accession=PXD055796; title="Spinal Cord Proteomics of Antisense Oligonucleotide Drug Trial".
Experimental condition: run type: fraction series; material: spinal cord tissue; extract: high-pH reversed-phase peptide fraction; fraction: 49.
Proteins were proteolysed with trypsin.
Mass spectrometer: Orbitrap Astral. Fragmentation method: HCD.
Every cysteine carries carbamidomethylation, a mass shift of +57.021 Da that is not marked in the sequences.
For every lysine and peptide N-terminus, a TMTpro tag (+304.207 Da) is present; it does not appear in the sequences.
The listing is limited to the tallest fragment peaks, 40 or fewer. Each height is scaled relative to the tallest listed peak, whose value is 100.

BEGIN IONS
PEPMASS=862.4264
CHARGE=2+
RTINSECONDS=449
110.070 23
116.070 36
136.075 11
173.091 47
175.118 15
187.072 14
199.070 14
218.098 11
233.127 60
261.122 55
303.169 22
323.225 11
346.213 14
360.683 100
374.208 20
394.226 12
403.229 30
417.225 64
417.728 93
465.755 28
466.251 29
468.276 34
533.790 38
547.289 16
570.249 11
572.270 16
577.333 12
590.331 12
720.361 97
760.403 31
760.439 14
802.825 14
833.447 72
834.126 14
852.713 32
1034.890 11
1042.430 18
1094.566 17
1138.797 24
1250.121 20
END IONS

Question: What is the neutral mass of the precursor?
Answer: 1722.838 Da [(m/z − 1.00728) × 2].

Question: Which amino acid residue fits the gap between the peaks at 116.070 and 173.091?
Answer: The gap comes to 57.021. The residue that fits is glycine (G), residue mass 57.021.

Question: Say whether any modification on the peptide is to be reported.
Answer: None to report.

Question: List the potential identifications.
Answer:
* YHDIPYIESEGP: very high, 99%

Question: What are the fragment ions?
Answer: {"110.070": "H immonium", "116.070": "y1", "136.075": "Y immonium", "173.091": "y2", "374.208": "int(IPY)", "468.276": "b1", "547.289": "b6^2", "720.361": "b3", "833.447": "b4"}

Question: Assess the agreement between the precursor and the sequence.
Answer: Compared with the calculated m/z (862.4286), the error amounts to -2.5 ppm.

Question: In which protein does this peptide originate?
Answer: Small membrane A-kinase anchor protein (C2orf88, Q9BSF0), residues 84 to 95.